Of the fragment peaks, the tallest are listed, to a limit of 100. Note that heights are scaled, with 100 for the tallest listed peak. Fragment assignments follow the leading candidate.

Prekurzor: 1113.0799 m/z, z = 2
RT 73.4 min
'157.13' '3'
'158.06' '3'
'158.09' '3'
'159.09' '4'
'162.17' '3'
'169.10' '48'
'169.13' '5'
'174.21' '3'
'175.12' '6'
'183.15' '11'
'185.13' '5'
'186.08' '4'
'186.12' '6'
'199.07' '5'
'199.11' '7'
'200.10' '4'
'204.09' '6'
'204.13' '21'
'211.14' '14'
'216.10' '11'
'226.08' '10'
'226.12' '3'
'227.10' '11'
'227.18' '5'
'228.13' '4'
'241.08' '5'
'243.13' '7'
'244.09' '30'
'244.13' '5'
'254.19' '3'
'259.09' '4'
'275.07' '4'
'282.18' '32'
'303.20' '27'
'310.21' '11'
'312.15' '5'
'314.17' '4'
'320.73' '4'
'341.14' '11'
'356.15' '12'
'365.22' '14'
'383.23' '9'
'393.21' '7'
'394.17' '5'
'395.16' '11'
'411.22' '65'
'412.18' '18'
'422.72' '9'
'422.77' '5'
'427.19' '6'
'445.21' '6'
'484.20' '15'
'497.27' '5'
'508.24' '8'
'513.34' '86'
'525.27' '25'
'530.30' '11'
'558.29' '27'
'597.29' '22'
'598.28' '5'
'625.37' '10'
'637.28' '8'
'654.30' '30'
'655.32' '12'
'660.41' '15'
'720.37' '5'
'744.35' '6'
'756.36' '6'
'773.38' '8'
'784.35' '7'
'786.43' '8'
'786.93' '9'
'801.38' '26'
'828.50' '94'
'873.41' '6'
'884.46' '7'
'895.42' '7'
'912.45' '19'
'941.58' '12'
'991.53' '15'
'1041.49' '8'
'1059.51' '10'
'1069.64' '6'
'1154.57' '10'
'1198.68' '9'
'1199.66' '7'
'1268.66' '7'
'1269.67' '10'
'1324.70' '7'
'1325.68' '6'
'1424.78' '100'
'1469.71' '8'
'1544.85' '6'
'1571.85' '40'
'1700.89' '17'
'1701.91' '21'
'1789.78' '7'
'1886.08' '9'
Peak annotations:
y2	204.13
y3	303.20
y5	513.34
y6	660.41
y8	828.50
y9	941.58
y10	1069.64
y11	1198.68
y13	1424.78
y14	1571.85
y14^2+	786.43
y15	1700.89
y18^2+	991.53
b2	244.09
b3	341.14
b4	412.18
b5	525.27
b6	654.30
b7	801.38
y2-H2O	186.12
b2-H2O	226.08
b4-H2O	394.17
b4-NH3	395.16
b5-NH3	508.24
b6-NH3	637.28
b7-NH3	784.35
a2	216.10
a5	497.27
a7	773.38
internal AL-CO	157.13
internal PA	169.10
internal LP-CO	183.15
internal AL	185.13
internal EP-CO	199.11
internal LP	211.14
internal EP	227.10
internal EE-H2O	241.08
internal LE	243.13
internal EE	259.09
internal PAL	282.18
internal PIV	310.21
internal ALE	314.17
internal PEE	356.15
internal EPAL	411.22
internal PEEQ	484.20
internal PALEF	558.29
internal PEEQL	597.29
internal PAFPIV	625.37
y14^2+ 13C	786.93
Likeliest peptide: NEPALEFPEEQLPAFPIVGK
How sure: confident
Formula: C104H157N23O31 | Monoisotopic mass: 2224.1416 Da | Precursor mass error: +1.6 ppm | Matched intensity: 75% | Bonds covered: 14 of 19 | Measured neutral mass: 2224.145 Da | Order not fixed by the main ion series: N1-E2, P8-E9, P13-A14, P16-I17, G19-K20

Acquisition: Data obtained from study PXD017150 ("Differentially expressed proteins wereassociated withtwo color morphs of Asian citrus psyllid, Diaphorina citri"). The sample under study is from Diaphorina citri. Proteins were proteolysed with trypsin. For these measurements the instrument was Q Exactive.